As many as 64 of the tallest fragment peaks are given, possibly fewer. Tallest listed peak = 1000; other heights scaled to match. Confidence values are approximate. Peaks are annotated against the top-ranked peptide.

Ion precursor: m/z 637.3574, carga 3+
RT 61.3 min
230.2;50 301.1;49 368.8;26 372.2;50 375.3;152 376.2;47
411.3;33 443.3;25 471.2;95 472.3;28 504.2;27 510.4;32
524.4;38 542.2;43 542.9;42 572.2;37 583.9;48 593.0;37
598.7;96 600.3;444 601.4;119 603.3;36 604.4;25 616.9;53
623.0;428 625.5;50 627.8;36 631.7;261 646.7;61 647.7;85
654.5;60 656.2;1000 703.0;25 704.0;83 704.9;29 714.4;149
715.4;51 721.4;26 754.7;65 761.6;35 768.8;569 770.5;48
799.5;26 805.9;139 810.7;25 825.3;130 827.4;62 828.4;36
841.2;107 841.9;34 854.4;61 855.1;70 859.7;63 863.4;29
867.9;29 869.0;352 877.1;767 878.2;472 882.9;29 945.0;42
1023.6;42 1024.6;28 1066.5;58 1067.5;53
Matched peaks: none
Leading candidate: unidentified
Observed mass: 1909.050 Da

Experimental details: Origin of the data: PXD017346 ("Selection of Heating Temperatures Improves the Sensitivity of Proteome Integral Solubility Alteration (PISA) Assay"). This sample is of Homo sapiens origin. The sample: material: cell line lysate. Proteins were cut into peptides with trypsin. Spectra from Orbitrap Fusion, fragmentation method CID. Low-resolution MS/MS; allow 0.5 m/z on fragment masses.